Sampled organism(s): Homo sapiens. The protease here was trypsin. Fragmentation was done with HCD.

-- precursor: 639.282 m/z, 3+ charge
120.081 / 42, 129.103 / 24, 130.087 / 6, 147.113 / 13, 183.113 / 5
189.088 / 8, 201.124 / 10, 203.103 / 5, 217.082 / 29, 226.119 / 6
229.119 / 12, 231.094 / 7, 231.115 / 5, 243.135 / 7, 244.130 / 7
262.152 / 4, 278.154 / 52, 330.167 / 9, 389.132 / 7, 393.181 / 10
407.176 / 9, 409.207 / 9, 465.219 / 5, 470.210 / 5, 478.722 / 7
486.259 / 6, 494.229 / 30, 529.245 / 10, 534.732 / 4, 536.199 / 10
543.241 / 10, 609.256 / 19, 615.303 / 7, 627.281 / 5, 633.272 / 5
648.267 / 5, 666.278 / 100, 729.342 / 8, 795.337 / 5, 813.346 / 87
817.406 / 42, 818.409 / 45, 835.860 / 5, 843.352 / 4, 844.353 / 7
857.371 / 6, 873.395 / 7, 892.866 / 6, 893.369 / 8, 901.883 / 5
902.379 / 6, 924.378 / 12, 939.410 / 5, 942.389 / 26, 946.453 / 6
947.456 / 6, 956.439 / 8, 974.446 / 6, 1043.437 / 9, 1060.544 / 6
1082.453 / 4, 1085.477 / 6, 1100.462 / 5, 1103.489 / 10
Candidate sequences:
  IDKEENSGTEFGDTDMK (confidence 99%)
Modifications: none
Chemical formula: C78H122N20O34S
Intensity explained: 75%
Protein match: Coiled-coil domain-containing protein 83 (CCDC83, Q8IWF9)
Species: Homo sapiens
Observed mass: 1914.824 Da
Fragment ions: immonium F = 120.081; y1-18 = 129.103; y1-17 = 130.087; y1 = 147.113; DT-28 internal = 189.088; a2 = 201.124; DT internal = 217.082; b2 = 229.119; DK internal = 244.130; y2 = 278.154; GDTD internal = 389.132; y3 = 393.181; y7^2 = 407.176; b9-18^2 = 478.722; b4 = 486.259; y4 = 494.229; b10-18^2 = 543.241; y5 = 609.256; b5 = 615.303; parent-18^3 = 633.272; y6-18 = 648.267; y6 = 666.278; b6 = 729.342; y7-18 = 795.337; y7 = 813.346; b8 = 873.395; y16-18^2 = 892.866; y16-17^2 = 893.369; y16^2 = 901.883; y16^2+i = 902.379; y8-18 = 924.378; y8 = 942.389; a9 = 946.453; a9+i = 947.456; b9-18 = 956.439; b9 = 974.446; y9 = 1043.437; y10-18 = 1082.453; b10-18 = 1085.477; y10 = 1100.462; b10 = 1103.489